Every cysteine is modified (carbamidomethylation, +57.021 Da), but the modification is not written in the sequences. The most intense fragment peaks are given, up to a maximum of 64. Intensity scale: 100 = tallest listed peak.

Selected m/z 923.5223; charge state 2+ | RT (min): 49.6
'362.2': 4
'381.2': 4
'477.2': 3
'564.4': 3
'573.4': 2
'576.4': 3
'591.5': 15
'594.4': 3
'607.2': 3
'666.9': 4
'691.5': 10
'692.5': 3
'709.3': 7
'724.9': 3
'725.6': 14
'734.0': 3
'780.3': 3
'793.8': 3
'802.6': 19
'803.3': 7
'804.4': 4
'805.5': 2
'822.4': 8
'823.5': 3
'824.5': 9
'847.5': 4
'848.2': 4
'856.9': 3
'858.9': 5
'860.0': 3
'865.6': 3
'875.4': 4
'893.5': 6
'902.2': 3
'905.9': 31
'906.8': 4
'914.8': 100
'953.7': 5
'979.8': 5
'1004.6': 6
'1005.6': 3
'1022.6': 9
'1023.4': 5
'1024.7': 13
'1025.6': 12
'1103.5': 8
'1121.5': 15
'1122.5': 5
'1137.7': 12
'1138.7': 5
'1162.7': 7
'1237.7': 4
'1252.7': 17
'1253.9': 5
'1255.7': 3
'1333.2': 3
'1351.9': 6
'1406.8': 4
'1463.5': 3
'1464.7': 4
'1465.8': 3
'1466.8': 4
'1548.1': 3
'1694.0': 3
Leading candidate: ELHDVDLAEVK(+6.02)PLVEK(+6.02)
Estimated probability: 99%
Modified residues: a heavy SILAC label on K11 and a heavy SILAC label on K16 | Elemental formula: C70[13C]12H136N20O27 | Monoisotopic mass: 1845.0286 Da | Cleavages seen: 12 of 15 | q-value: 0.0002 | Species: Mus musculus | Precursor neutral mass: 1845.030 Da | Residues whose order the peaks leave open: E1-L2, P12-L13, V14-E15
Peak annotations: {"b3-H2O": 362.2, "y3": 381.2, "y5-H2O": 573.4, "b5-H2O": 576.4, "y5": 591.5, "b5": 594.4, "b6-H2O": 691.5, "b6-H2O iso1": 692.5, "b6": 709.3, "y6": 725.6, "y14²⁺": 802.6, "b7": 822.4, "b7 iso1": 823.5, "y7": 824.5, "b8-H2O": 875.4, "b8": 893.5, "prec-H2O²⁺": 914.8, "y8": 953.7, "b9-H2O": 1004.6, "b9-H2O iso1": 1005.6, "b9": 1022.6, "b9 iso1": 1023.4, "y9": 1024.7, "b10-H2O": 1103.5, "b10": 1121.5, "b10 iso1": 1122.5, "y10": 1137.7, "y10 iso1": 1138.7, "b11-H2O": 1237.7, "y11": 1252.7, "b11": 1255.7, "y12": 1351.9, "y13": 1466.8, "b15": 1694.0}

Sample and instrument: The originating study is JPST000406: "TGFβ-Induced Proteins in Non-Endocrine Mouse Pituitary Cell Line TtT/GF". Biological source: Mus musculus. Digestion enzyme: trypsin. Acquisition instrument: LTQ Orbitrap. Fragment m/z values are accurate only to about 0.5.